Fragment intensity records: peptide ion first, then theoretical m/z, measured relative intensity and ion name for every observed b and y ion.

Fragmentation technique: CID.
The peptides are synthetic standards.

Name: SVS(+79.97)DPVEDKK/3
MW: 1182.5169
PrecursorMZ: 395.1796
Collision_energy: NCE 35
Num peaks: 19
138.108 6 y2++
147.113 7 y1
187.108 29 b2
195.621 3 y3++
260.142 3 y4++
275.208 23 y2
309.676 1 y5++
354.106 5 b3
358.203 100 y6++
415.716 6 y7++
469.133 26 b4
499.216 67 y8++
519.277 38 y4
548.750 4 y9++
566.186 7 b5
618.346 1 y5
665.254 2 b6
715.398 3 y6
909.324 3 b8

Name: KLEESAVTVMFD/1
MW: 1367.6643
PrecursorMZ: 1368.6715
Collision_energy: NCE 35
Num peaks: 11
500.271 5 b4
511.222 2 y4
587.304 7 b5
612.270 5 y5
658.341 14 b6
711.338 5 y6
757.409 61 b7
858.457 25 b8
957.525 100 b9
1088.566 48 b10
1235.634 25 b11

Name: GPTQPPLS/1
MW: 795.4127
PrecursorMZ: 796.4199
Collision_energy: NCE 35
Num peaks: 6
316.187 4 y3
384.188 2 b4
413.239 100 y4
481.241 4 b5
541.298 2 y5
691.377 18 b7

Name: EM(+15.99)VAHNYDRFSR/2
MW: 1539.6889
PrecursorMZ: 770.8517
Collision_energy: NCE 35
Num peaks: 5
409.219 12 y3
565.320 100 y4
566.746 12 b9++
706.330 75 y11++
976.383 50 b8

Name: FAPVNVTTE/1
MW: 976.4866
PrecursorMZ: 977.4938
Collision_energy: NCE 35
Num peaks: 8
350.156 2 y3
415.234 2 b4
529.277 4 b5
563.267 6 y5
628.345 43 b6
729.393 19 b7
759.388 100 y7
830.441 21 b8

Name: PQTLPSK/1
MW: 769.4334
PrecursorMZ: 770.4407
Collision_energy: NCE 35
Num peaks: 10
226.119 16 b2
234.145 4 y2
327.166 45 b3
331.198 100 y3
440.250 79 b4
444.282 24 y4
537.303 8 b5
545.329 47 y5
624.335 12 b6
673.388 5 y6

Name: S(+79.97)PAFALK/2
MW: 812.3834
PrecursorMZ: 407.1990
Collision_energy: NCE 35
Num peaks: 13
147.113 32 y1
260.197 23 y2
265.058 23 b2
275.173 2 y5++
323.700 30 y6++
331.234 100 y3
336.096 25 b3
478.302 80 y4
483.164 66 b4
549.340 64 y5
554.201 14 b5
646.392 19 y6
667.285 18 b6

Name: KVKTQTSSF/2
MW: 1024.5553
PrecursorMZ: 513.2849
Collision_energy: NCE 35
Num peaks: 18
166.086 30 y1
228.171 17 b2
253.118 50 y2
340.150 17 y3
356.266 33 b3
399.703 23 y7++
430.745 50 b8++
441.198 100 y4
449.237 20 y8++
457.313 27 b4
569.257 7 y5
585.372 20 b5
670.304 23 y6
686.420 33 b6
773.452 50 b7
798.399 70 y7
860.484 7 b8
897.468 47 y8